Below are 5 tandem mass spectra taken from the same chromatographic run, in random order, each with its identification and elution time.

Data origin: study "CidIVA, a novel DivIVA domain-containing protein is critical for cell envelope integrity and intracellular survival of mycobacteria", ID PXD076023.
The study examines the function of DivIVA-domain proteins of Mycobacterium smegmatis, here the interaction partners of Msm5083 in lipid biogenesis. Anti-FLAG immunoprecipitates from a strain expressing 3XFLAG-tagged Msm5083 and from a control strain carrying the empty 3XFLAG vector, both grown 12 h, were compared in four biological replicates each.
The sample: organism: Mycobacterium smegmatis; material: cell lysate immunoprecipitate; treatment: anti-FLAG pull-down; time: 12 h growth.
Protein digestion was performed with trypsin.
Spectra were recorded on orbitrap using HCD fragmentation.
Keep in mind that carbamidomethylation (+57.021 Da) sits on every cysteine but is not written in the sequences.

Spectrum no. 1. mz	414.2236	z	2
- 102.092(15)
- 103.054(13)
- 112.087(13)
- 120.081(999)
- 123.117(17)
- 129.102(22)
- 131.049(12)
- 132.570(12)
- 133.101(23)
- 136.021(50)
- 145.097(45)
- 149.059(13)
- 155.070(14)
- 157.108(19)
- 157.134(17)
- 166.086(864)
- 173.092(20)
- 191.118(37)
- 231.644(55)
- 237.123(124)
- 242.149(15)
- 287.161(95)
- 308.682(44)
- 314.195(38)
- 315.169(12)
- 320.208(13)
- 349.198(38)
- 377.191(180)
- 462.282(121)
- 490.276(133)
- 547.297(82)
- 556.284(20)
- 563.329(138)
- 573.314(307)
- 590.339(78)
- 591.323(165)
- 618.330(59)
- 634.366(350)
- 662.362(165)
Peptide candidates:
* RGYITAF: highly likely, 90%
Marked peaks: 112.087 -> imm. R-NH3 | 120.081 -> imm. F | 145.097 -> TA-CO internal | 166.086 -> y1 | 173.092 -> TA internal | 237.123 -> y2 | 287.161 -> b5-H2O++ | 349.198 -> a3 | 377.191 -> b3 | 462.282 -> a4 | 490.276 -> b4 | 563.329 -> a5 | 573.314 -> b5-H2O | 591.323 -> b5 | 634.366 -> a6 | 662.362 -> b6
tR = 52.0 min

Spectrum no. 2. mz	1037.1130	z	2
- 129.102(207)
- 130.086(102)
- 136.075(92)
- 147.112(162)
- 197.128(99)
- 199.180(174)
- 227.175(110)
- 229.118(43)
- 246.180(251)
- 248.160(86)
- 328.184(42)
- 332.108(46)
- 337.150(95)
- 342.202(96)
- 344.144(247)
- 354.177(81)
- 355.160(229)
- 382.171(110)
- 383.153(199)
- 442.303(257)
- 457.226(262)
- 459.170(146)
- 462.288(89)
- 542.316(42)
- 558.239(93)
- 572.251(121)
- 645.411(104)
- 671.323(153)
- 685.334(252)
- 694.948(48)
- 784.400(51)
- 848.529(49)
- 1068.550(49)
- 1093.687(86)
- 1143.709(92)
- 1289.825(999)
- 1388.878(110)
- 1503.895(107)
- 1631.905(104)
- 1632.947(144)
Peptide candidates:
* LLDDLDVPVSVRPVLPVVK: highly likely, 90%
Marked peaks: 129.102 -> y1-H2O | 130.086 -> y1-NH3 | 147.112 -> y1 | 197.128 -> VP internal | 199.180 -> a2 | 227.175 -> b2 | 229.118 -> LD internal | 246.180 -> y2 | 328.184 -> LDV internal | 342.202 -> b3 | 344.144 -> LDD internal | 442.303 -> y4 | 457.226 -> b4 | 459.170 -> DDLD internal | 645.411 -> y12++ | 685.334 -> b6 | 694.948 -> y13++ | 784.400 -> b7 | 1093.687 -> y10 | 1289.825 -> y12 | 1388.878 -> y13 | 1503.895 -> y14 | 1631.905 -> b15
tR = 96.0 min

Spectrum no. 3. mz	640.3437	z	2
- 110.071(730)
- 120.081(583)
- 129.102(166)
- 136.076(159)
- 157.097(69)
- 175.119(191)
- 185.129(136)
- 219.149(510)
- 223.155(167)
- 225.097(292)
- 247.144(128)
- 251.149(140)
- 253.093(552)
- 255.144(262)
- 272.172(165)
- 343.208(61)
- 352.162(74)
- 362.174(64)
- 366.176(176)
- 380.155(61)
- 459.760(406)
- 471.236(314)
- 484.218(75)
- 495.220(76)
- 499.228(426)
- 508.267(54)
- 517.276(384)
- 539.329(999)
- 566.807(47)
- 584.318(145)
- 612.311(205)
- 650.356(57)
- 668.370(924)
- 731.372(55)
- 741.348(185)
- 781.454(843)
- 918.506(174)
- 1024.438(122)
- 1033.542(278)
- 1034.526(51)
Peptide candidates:
* FVN[Deamidated]HIEPVAPR: almost certain, 99%
Marked peaks: 110.071 -> imm. H | 120.081 -> imm. F | 175.119 -> y1 | 219.149 -> a2 | 223.155 -> HI-CO internal | 225.097 -> N[Deamidated]H-CO internal | 247.144 -> b2 | 251.149 -> HI internal | 253.093 -> N[Deamidated]H internal | 255.144 -> y2-NH3 | 272.172 -> y2 | 343.208 -> y3 | 352.162 -> VN[Deamidated]H internal | 362.174 -> b3 | 366.176 -> N[Deamidated]HI internal | 459.760 -> y8++ | 471.236 -> a4 | 495.220 -> N[Deamidated]HIE internal | 499.228 -> b4 | 508.267 -> y9-H2O++ | 517.276 -> y9++ | 539.329 -> y5 | 566.807 -> y10++ | 584.318 -> a5 | 612.311 -> b5 | 650.356 -> y6-H2O | 668.370 -> y6 | 741.348 -> b6 | 781.454 -> y7 | 918.506 -> y8 | 1033.542 -> y9
tR = 43.7 min

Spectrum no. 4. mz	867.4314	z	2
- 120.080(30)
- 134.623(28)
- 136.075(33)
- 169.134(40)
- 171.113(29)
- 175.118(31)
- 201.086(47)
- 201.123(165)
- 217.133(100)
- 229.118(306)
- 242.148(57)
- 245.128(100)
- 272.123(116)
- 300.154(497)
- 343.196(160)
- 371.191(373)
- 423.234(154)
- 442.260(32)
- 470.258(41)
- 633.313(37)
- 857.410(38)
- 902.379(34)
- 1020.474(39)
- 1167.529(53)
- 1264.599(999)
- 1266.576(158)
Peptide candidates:
* VQ[Deamidated]AAVPFYGVYDFTR: almost certain, 98%
Marked peaks: 120.080 -> imm. F | 136.075 -> imm. Y | 171.113 -> AV internal | 175.118 -> y1 | 201.086 -> Q[Deamidated]A internal | 201.123 -> a2 | 217.133 -> PF-CO internal | 229.118 -> b2 | 242.148 -> AAV internal | 245.128 -> PF internal | 272.123 -> Q[Deamidated]AA internal | 300.154 -> b3 | 343.196 -> a4 | 371.191 -> b4 | 423.234 -> y3 | 442.260 -> a5 | 470.258 -> b5 | 857.410 -> y7 | 1020.474 -> y8 | 1264.599 -> y10
tR = 95.1 min

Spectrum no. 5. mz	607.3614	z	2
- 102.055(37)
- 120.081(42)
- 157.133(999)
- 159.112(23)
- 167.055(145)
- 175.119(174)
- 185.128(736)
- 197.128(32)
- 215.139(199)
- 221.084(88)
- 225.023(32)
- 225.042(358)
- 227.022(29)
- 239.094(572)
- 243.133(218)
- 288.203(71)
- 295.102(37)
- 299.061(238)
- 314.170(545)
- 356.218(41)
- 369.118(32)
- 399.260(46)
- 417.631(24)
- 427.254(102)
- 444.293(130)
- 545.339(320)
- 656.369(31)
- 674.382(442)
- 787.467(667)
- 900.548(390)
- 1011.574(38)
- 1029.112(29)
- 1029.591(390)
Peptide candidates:
* AIEILQ[Deamidated]TGVIR: almost certain, 99%
Marked peaks: 102.055 -> imm. E | 157.133 -> a2 | 175.119 -> y1 | 185.128 -> b2 | 215.139 -> IE-CO internal | 243.133 -> IE internal | 288.203 -> y2 | 314.170 -> b3 | 356.218 -> IEI internal | 399.260 -> a4 | 427.254 -> b4 | 444.293 -> y4 | 545.339 -> y5 | 656.369 -> y6-H2O | 674.382 -> y6 | 787.467 -> y7 | 900.548 -> y8 | 1011.574 -> y9-H2O | 1029.591 -> y9
tR = 78.4 min